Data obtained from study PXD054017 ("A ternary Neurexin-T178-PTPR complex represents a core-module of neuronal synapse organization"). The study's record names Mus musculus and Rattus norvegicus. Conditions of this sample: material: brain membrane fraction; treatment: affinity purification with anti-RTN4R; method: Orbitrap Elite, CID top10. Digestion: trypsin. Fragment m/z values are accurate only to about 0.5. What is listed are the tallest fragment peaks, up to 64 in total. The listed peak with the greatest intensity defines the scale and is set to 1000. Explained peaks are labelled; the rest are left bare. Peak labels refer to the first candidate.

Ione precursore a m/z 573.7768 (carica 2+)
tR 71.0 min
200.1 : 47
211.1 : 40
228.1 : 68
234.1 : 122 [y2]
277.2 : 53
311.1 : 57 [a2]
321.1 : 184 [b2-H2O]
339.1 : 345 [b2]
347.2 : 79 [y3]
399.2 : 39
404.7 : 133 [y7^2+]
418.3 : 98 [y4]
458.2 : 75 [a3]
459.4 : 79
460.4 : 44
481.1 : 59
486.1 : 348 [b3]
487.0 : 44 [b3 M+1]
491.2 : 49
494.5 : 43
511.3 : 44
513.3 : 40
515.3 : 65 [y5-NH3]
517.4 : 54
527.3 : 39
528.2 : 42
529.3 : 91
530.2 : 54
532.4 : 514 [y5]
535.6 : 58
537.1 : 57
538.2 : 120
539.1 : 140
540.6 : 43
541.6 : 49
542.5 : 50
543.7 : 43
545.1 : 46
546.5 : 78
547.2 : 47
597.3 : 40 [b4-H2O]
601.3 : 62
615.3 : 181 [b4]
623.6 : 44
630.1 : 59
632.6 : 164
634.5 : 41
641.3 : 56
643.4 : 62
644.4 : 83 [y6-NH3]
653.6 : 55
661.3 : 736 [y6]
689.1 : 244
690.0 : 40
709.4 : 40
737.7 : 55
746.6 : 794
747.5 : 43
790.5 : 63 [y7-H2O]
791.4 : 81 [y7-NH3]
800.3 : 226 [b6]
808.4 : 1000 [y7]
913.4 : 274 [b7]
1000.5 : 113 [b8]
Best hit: [Formyl]-FYFENALSK [highly likely, 90%]
Mods: formylation on the N-terminus
Monoisotopic mass: 1145.5393 Da
Precursor error: -0.2 ppm
Matched intensity: 59%
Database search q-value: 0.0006
Source protein: Calcium/calmodulin-dependent protein kinase type II subunit delta (Camk2d, Q6PHZ2)
Residues: 397-405
Organism: Mus musculus